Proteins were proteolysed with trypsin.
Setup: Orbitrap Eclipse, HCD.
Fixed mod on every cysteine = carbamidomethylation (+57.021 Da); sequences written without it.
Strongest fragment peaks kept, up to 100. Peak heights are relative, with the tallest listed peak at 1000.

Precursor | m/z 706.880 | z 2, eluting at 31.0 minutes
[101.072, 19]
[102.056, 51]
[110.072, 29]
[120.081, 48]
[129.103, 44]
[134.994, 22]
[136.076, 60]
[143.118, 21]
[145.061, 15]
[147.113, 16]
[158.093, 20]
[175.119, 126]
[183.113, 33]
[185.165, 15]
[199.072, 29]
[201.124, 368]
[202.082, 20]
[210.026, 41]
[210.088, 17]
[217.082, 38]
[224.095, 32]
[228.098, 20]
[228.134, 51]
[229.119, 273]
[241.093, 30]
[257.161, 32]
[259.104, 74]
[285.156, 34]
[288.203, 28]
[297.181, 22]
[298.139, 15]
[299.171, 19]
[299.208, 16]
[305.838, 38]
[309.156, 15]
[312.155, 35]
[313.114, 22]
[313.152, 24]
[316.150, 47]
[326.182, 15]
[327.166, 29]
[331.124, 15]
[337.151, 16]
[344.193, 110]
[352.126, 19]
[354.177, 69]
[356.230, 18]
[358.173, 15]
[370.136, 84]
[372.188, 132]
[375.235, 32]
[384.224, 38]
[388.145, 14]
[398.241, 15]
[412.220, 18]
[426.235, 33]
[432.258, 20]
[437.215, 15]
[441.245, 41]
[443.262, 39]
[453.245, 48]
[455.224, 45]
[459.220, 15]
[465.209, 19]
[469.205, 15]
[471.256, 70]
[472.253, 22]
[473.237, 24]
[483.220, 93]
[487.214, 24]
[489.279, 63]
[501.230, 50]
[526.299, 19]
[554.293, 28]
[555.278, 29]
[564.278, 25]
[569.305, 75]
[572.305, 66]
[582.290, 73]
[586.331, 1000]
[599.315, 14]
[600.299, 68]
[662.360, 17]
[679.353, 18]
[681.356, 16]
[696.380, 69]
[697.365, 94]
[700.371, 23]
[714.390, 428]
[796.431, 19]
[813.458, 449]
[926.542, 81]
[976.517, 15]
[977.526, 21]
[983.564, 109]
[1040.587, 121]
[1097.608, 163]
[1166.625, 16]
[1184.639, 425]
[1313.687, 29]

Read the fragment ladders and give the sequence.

The precursor sits at m/z 706.880 with charge 2+, so the neutral mass is 1411.745 Da.

The y series goes from the C-terminus, and its starting value is water plus a proton (19.018):
y1 175.119: +156.101 = R
y2 288.203: +113.084 = L/I
y3 375.235: +87.032 = S
y4 432.258: +57.023 = G
y5 489.279: +57.021 = G
y6 586.331: +97.052 = P
y7 714.390: +128.059 = Q
y8 813.458: +99.068 = V
y9 926.542: +113.084 = L/I
y10 983.564: +57.022 = G
y11 1040.587: +57.023 = G
y12 1097.608: +57.021 = G
y13 1184.639: +87.031 = S
y14 1313.687: +129.048 = E
The gap from the last y ion to the whole peptide (MH+) is 99.07, which corresponds to V

b series, N-terminal end first, starting from the mass of a proton (1.007):
b2 229.119: +228.112 = a gap that may be D + L/I, or E + V, or M + P (this step gives no order)
b3 316.150: +87.031 = S
b? 487.214: +171.064 = a gap that may be G + N (this step gives no order)
b? 600.299: +113.085 = L/I

The match is VESGGGLVQPGGSLR (calculated mass 1411.742 Da). Note that the steps do not separate L from I.

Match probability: 99%
Matched peaks:
* 586.331 = y6
* 813.458 = y8
* 714.390 = y7
* 1184.639 = y13
* 201.124 = a2
* 229.119 = b2
* 1097.608 = y12
* 175.119 = y1
* 1040.587 = y11
* 983.564 = y10
* 697.365 = y7-NH3
* 926.542 = y9
* 569.305 = y6-NH3
* 259.104 = SGGG internal
* 582.290 = b7-H2O
* 696.380 = y7-H2O
* 600.299 = b7
* 572.305 = a7
* 489.279 = y5
* 102.056 = imm(E)
* 228.134 = VQ internal
* 316.150 = b3
* 217.082 = ES internal
* 285.156 = GGGL internal
* 375.235 = y3
* 199.072 = ES-H2O internal
* 1313.687 = y14
* 288.203 = y2
* 487.214 = b6
* 472.253 = y5-NH3
* 202.082 = SGG internal
* 432.258 = y4
* 158.093 = y1-NH3
* 101.072 = imm(Q)
* 796.431 = y8-NH3
* 412.220 = PGGSL internal
* 1166.625 = y13-H2O
* 681.356 = b8-H2O
* 459.220 = a6
* 298.139 = b3-H2O
* 398.241 = GLVQ internal
* 331.124 = ESGG internal
* 145.061 = SG internal
* 469.205 = b6-H2O